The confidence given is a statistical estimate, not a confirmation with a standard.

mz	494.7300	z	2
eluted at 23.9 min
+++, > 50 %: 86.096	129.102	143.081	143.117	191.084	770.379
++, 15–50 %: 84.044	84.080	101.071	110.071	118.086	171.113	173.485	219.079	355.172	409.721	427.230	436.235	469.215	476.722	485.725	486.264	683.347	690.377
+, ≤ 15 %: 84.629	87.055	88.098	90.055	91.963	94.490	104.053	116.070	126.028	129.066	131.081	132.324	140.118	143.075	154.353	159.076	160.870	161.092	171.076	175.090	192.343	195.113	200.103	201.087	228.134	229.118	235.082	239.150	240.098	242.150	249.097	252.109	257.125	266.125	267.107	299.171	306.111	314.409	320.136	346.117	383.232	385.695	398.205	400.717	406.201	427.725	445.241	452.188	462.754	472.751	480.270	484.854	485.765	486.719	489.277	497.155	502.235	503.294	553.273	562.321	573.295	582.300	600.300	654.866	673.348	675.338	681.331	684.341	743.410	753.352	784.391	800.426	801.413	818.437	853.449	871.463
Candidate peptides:
- SMSTINHQA 99%
Mass error: +1.1 ppm
Explained intensity: 38%
Bond coverage: 6 of 8
Organism: Homo sapiens
Precursor neutral mass: 987.445 Da
Fragment matches: 84.04 = imm(Q-NH3), 86.10 = imm(L/I), 87.06 = imm(N), 90.06 = y1, 101.07 = imm(Q), 104.05 = imm(M), 110.07 = imm(H), 191.08 = a2, 200.10 = y2-H2O, 201.09 = y2-NH3, 219.08 = b2, 306.11 = b3, 355.17 = y3, 385.70 = y7^2, 452.19 = y4-NH3, 469.22 = y4, 485.73 = parent-H2O^2, 502.24 = b5-H2O, 582.30 = y5, 683.35 = y6, 753.35 = y7-NH3, 770.38 = y7

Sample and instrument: The biological material was derived from Homo sapiens. Sample details: run type: fraction series; strain: SK-N-MC expressing HLA-A*02:01; material: cells; health: Ewing sarcoma; treatment: interferon gamma; dose: 100 IU/mL; time: 24 h; extract: HLA class I peptides (bb7.2 immunoprecipitation); fraction: 9. The workflow contained no protease digestion step. The mass spectrometer used was Orbitrap Fusion, with HCD as the fragmentation method.